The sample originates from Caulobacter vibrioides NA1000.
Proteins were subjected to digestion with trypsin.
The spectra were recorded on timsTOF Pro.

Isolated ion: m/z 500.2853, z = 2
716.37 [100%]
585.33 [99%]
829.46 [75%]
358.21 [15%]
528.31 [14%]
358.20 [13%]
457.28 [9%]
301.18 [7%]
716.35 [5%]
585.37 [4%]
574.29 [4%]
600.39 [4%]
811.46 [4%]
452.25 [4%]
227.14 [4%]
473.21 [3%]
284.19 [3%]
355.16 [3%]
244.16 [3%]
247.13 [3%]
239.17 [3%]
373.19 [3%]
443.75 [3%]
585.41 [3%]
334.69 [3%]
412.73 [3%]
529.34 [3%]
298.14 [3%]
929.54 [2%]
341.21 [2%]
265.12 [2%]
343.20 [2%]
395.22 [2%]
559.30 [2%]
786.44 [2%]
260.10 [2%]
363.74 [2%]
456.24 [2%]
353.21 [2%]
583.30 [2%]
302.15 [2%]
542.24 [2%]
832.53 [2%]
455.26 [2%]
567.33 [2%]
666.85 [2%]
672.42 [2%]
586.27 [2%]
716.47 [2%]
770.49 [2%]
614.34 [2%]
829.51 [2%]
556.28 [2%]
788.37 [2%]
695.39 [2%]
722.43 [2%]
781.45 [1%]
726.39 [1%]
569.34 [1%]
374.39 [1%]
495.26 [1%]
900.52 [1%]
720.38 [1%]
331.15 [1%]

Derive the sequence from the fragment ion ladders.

The precursor at m/z 500.2853 with charge 2+ has a neutral mass of 998.556 Da.

Here is the y series, read from the C-terminus and starting from water plus a proton (19.018):
y2 244.16: +225.14 = a gap, perhaps K + P
y3 301.18: +57.02 = G
y4 358.21: +57.03 = G
y5 457.28: +99.07 = V
y6 528.31: +71.03 = A
y7 585.33: +57.02 = G
y8 716.37: +131.04 = M
y9 829.46: +113.09 = L/I
From the end of the y ladder to the whole peptide (MH+): 170.10 = a gap, perhaps A + V, or G + L/I

Putting the steps together: [170.10]LMGAVGG[225.14]. This is not a full sequence. I and L are not distinguished.

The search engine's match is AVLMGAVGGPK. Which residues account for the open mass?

The gap of 170.10 is AV, calculated 170.106.
The gap of 225.14 is PK, calculated 225.148.
The peptide's calculated mass is 998.558 Da.

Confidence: 0.99
Fragment annotation: 227.14 is y(2)-17, 244.16 is y(2), 284.19 is b(3), 301.18 is y(3), 302.15 is int. LMG, 358.21 is y(4), 373.19 is int. LMGA, 457.28 is y(5), 528.31 is y(6), 585.33 is y(7), 716.37 is y(8), 829.46 is y(9)